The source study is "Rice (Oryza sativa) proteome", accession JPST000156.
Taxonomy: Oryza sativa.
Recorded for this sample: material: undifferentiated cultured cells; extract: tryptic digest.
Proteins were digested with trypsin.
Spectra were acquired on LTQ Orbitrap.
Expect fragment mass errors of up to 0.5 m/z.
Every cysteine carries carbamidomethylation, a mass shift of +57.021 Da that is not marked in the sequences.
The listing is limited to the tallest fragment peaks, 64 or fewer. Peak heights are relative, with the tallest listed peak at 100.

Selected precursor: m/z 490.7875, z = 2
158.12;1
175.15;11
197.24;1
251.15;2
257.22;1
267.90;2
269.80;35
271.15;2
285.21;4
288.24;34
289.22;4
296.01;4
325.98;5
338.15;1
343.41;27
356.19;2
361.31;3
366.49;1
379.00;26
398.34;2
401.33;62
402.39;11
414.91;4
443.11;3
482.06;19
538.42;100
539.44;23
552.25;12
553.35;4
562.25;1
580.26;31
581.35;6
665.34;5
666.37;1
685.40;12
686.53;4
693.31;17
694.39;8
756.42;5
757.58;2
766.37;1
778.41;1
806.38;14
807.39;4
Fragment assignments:
175.15  y1+ +R
288.24  y2+ +L
401.33  y3+ +L
538.42  y4+ +H
269.80  y4++
685.40  y5+ +F
343.41  y5++
756.42  y6+ +A
379.00  y6++
296.01  b3+ +[Gln->pyro-Glu]-QIA
443.11  b4+ +F
580.26  b5+ +H
693.31  b6+ +L
806.38  b7+ +L
271.15  y2-NH3+
552.25  a5+
665.34  a6+
482.06  precursor-H2O++
402.39  y3+ isotope
539.44  y4+ isotope
581.35  b5+ isotope
686.53  y5+ isotope
694.39  b6+ isotope
757.58  y6+ isotope
807.39  b7+ isotope
First choice: [Gln->pyro-Glu]-QIAFHLLR
Confidence: 99%
Mods: cyclisation to pyroglutamate on the N-terminus
Monoisotopic mass: 979.5603 Da
Precursor mass error: +0.1 ppm
Intensity explained: 92%
Bond coverage: 6 of 7
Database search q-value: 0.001
Residues whose order the peaks leave open: Q1-I2